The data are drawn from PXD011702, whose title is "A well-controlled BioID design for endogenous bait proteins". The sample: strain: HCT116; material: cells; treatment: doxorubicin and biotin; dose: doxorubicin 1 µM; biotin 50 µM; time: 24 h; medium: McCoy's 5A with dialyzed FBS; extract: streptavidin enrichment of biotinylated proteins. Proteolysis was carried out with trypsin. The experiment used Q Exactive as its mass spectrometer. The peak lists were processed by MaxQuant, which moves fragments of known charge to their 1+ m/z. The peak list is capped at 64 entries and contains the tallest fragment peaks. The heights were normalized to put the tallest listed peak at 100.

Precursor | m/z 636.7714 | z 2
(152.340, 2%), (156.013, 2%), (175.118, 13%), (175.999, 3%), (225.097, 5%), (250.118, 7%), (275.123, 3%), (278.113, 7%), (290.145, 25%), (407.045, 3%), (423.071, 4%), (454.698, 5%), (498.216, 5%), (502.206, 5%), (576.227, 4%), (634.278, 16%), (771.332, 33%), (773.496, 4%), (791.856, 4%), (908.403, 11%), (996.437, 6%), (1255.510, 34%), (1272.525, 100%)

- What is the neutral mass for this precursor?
  1271.528 Da, calculated as (m/z − 1.00728) × 2.

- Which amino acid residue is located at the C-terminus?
  Arginine (R)

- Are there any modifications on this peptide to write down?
  Modifications to report: none.

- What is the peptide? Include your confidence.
  #1 NYSHHTQDDR: 99%

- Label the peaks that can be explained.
  - y1, 175.12
- int. SH, 225.10
- a2, 250.12
- int. HH, 275.12
- b2, 278.11
- y2, 290.15
- y7²⁺, 454.70
- y8²⁺, 498.22
- b4, 502.21
- y5, 634.28
- y6, 771.33
- y7, 908.40
- precursor, 1272.53

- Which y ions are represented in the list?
  y1, y2, y5, y6, y7 and y8.

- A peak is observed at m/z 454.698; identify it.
  The peak at m/z 454.698 comes from y7²⁺, that is, the last 7 residues (HHTQDDR), charge 2+.

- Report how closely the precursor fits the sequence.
  That is an error of +0.3 ppm, since the calculated m/z is 636.7712.

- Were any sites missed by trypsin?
  It has none.